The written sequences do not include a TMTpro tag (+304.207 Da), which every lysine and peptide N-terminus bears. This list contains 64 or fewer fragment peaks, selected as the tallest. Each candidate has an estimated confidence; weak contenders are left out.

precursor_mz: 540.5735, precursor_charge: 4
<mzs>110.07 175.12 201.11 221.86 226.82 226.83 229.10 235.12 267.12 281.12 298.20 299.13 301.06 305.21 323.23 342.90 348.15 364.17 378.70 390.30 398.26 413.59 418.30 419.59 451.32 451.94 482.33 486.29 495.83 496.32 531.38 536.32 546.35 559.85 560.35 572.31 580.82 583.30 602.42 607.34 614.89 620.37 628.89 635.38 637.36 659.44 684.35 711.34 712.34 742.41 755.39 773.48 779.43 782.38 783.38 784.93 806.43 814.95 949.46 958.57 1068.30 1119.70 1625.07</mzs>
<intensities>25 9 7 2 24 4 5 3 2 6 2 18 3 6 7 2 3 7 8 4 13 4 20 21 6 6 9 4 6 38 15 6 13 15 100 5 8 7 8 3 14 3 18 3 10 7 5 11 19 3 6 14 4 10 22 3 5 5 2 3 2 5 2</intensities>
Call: IIAGNIINFSREPVRR
Confidence: firm, 99%
Other candidates: -
PTMs: only the fixed ones
Calculated monoisotopic mass: 2158.2659 Da
Bonds covered: 8 of 15
Precursor neutral mass: 2158.265 Da
Peaks accounted for:
175.12	y1+
580.82	y9++
637.36	y10++
779.43	y13++
814.95	y14++
418.30	b1+
531.38	b2+
602.42	b3+
659.44	b4+
773.48	b5+
572.31	y9-NH3++
742.41	y12-NH3++
806.43	y14-NH3++
390.30	a1+
536.32	precursor-NH3++++
305.21	cleaved tag

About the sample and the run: Enzyme: trypsin. Instrument: Orbitrap Fusion Lumos.